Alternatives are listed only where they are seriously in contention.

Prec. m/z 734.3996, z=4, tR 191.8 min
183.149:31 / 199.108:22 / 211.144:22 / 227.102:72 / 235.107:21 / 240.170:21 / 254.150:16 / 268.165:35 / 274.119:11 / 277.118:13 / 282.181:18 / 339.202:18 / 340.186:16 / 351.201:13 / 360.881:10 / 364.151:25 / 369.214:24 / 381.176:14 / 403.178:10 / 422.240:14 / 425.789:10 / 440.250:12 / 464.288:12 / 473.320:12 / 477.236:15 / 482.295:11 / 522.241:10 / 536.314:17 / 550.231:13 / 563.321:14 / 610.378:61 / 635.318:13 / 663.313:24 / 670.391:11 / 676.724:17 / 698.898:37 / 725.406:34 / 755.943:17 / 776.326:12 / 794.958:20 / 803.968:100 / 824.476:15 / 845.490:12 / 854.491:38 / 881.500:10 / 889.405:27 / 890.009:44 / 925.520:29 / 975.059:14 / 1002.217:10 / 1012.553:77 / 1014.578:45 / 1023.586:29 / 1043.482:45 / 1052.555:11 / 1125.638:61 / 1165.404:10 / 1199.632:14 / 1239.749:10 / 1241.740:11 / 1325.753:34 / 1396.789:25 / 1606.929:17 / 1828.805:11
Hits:
1) WSFELPEPGIATPLASLLSTVDHAVRK	99%
Precursor mass error: +1.4 ppm | Matched intensity: 84% | From protein: 2-succinyl-5-enolpyruvyl-6-hydroxy-3-cyclohexene-1-carboxylate synthase (menD, Q8KBE8) | Protein's organism: Chlorobaculum tepidum | Measured neutral mass: 2933.569 Da | Residues the ladder does not order: W1-S2, F3-E4, P6-E7, P13-L14, S16-L17, A24-K27
Ion assignments: 183.15 [internal LP-CO]; 199.11 [internal TP]; 211.14 [internal LP]; 227.10 [internal PE]; 235.11 [internal SF]; 268.17 [internal PGI]; 274.12 [b2]; 277.12 [internal FE]; 282.18 [internal PLA]; 339.20 [internal PGIA]; 340.19 [internal ELP]; 364.15 [internal SFE]; 369.21 [internal PLAS]; 381.18 [internal PEPG]; 403.18 [b3-H2O]; 440.25 [internal PGIAT]; 473.32 [y4]; 477.24 [internal SFEL]; 482.30 [internal PLASL]; 536.31 [y15(3+)]; 550.23 [b4]; 563.32 [y10(2+)]; 610.38 [y5]; 635.32 [a5]; 663.31 [b5]; 698.90 [y13(2+)]; 725.41 [y6]; 794.96 [y15-H2O(2+)]; 803.97 [y15(2+)]; 824.48 [y7]; 845.49 [y16-H2O(2+)]; 854.49 [y16(2+)]; 881.50 [y17-NH3(2+)]; 889.41 [b7]; 890.01 [y17(2+)]; 925.52 [y8]; 975.06 [y19(2+)]; 1012.55 [y9]; 1014.58 [y20-H2O(2+)]; 1023.59 [y20(2+)]; 1043.48 [b9]; 1125.64 [y10]; 1325.75 [y12]; 1396.79 [y13]; 1606.93 [y15]

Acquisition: In terms of species, the sample is from Chlorobaculum tepidum TLS. For digestion, trypsin was used. The experiment used HCD for fragmentation.